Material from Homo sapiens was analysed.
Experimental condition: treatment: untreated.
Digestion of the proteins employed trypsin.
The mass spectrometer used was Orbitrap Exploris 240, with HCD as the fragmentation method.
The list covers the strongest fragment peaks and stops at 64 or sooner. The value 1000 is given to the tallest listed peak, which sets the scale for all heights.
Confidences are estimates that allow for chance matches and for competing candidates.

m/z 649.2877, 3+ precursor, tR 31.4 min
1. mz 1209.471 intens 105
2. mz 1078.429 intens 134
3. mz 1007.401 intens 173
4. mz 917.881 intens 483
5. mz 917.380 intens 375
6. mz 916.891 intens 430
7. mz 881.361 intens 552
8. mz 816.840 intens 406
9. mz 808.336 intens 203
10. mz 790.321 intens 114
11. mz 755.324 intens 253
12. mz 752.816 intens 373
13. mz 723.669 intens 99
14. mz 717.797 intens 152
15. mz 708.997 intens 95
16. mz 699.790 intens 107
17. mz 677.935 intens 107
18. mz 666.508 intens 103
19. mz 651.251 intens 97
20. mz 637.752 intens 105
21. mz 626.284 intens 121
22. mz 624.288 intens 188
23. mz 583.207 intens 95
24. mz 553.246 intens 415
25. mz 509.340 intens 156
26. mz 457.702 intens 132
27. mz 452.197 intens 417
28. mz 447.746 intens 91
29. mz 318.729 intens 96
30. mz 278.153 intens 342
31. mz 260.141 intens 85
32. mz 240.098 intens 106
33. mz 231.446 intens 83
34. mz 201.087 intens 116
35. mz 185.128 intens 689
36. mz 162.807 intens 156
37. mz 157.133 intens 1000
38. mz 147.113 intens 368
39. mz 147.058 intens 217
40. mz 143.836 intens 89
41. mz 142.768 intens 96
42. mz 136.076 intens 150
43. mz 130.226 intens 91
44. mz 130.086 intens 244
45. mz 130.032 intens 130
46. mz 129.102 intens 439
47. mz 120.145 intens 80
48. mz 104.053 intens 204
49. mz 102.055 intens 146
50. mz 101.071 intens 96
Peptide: LAEQAERYDDMATC[+71.0371]MK - good
Mods: propionamide on C14
Molecular formula: C79H128N22O29S3
Mass error: +1.7 ppm
Share of listed intensity explained: 64%
Bonds covered: 10 of 15
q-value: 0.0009
Neutral mass: 1944.841 Da
Order taken from the database: A5-D10
Fragment assignments:
1. mz 1209.471 intens 105 (?)
2. mz 1078.429 intens 134 (?)
3. mz 1007.401 intens 173 (?)
4. mz 917.881 intens 483 (?)
5. mz 917.380 intens 375 (?)
6. mz 916.891 intens 430 (y_15^2+)
7. mz 881.361 intens 552 (y_14^2+)
8. mz 816.840 intens 406 (y_13^2+)
9. mz 808.336 intens 203 (y_13-NH3^2+)
10. mz 790.321 intens 114 (?)
11. mz 755.324 intens 253 (y_6)
12. mz 752.816 intens 373 (y_12^2+)
13. mz 723.669 intens 99 (?)
14. mz 717.797 intens 152 (?)
15. mz 708.997 intens 95 (?)
16. mz 699.790 intens 107 (?)
17. mz 677.935 intens 107 (?)
18. mz 666.508 intens 103 (?)
19. mz 651.251 intens 97 (?)
20. mz 637.752 intens 105 (?)
21. mz 626.284 intens 121 (?)
22. mz 624.288 intens 188 (y_5)
23. mz 583.207 intens 95 (?)
24. mz 553.246 intens 415 (y_4)
25. mz 509.340 intens 156 (?)
26. mz 457.702 intens 132 (?)
27. mz 452.197 intens 417 (y_3)
28. mz 447.746 intens 91 (?)
29. mz 318.729 intens 96 (?)
30. mz 278.153 intens 342 (y_2)
31. mz 260.141 intens 85 (y_2-H2O)
32. mz 240.098 intens 106 (?)
33. mz 231.446 intens 83 (?)
34. mz 201.087 intens 116 (AE internal)
35. mz 185.128 intens 689 (b_2)
36. mz 162.807 intens 156 (?)
37. mz 157.133 intens 1000 (a_2)
38. mz 147.113 intens 368 (y_1)
39. mz 147.058 intens 217 (?)
40. mz 143.836 intens 89 (?)
41. mz 142.768 intens 96 (?)
42. mz 136.076 intens 150 (imm. Y)
43. mz 130.226 intens 91 (?)
44. mz 130.086 intens 244 (y_1-NH3)
45. mz 130.032 intens 130 (?)
46. mz 129.102 intens 439 (y_1-H2O)
47. mz 120.145 intens 80 (?)
48. mz 104.053 intens 204 (imm. M)
49. mz 102.055 intens 146 (imm. E)
50. mz 101.071 intens 96 (imm. Q)